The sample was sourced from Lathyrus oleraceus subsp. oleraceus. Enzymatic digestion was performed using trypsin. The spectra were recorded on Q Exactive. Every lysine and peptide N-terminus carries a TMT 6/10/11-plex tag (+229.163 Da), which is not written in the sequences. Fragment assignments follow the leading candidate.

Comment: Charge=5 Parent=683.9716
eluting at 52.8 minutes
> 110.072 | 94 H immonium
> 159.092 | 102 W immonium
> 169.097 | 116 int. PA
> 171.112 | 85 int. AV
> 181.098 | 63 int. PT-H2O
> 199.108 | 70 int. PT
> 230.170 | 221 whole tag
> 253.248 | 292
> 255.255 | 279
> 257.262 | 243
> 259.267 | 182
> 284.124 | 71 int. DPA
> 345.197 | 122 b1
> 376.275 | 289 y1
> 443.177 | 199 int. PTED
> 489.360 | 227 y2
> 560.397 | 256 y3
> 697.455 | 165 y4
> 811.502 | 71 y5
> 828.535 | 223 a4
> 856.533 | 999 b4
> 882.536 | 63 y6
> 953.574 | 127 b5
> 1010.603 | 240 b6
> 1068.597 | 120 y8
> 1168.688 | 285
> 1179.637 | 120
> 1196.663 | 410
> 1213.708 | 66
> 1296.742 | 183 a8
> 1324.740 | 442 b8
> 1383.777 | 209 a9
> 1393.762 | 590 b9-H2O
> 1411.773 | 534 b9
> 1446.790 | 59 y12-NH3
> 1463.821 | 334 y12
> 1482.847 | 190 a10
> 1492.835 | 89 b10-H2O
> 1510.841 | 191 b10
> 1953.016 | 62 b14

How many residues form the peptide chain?
A total of 26 residues.

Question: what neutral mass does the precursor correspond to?
Using (m/z − 1.00728) × 5, the mass is 3414.822 Da.

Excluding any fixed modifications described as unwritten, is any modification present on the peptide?
No modifications to list.

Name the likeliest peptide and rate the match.
DGPKPGWQSVPTEDPAVQDAANHAIK [firm]

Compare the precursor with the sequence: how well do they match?
By calculation the m/z is 683.9701, which means an error of +2.2 ppm.

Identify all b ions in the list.
b1, b4, b5, b6, b8, b9, b10 and b14.

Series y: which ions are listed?
y1, y2, y3, y4, y5, y6, y8 and y12.